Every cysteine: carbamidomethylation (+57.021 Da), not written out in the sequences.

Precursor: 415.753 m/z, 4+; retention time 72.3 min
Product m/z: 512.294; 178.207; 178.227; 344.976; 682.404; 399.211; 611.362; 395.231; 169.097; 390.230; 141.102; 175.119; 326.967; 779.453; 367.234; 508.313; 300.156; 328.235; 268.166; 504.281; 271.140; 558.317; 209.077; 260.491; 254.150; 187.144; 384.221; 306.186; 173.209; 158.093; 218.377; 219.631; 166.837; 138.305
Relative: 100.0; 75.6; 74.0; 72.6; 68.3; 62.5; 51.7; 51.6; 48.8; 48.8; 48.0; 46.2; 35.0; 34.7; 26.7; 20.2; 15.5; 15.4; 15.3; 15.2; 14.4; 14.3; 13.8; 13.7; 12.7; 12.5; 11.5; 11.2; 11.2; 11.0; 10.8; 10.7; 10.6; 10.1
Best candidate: EGILIK(+114.04)IPAVISHR - 0.99
Modified residues: a diglycine remnant of ubiquitin on K6; Chemical formula: C75H130N22O20; Monoisotopic mass: 1658.9832 Da; Explained intensity: 59%; Backbone bonds with an ion: 7 of 13; Taxon: Homo sapiens; Measured neutral mass: 1658.983 Da
Peaks accounted for:
  141.10 internal PA-CO
  158.09 y1-NH3
  169.10 internal PA
  175.12 y1
  260.49 y7+++
  268.17 internal PAV
  300.16 b3
  306.19 y5++
  390.23 y7++
  395.23 b4-H2O
  399.21 y3
  508.31 b5-H2O
  512.29 y4
  611.36 y5
  682.40 y6
  779.45 y7

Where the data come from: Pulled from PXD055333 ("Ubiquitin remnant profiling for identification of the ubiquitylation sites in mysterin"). Species sampled: Homo sapiens. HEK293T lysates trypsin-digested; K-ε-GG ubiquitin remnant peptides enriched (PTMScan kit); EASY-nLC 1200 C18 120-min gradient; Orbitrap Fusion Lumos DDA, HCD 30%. Conditions of this sample: strain: HEK293T; material: cells; genotype: mysterin RING finger mutant (H4014N) overexpression; extract: K-ε-GG ubiquitin remnant peptide enrichment. For digestion, trypsin was used. MS instrument: Orbitrap Fusion Lumos | fragmentation: HCD.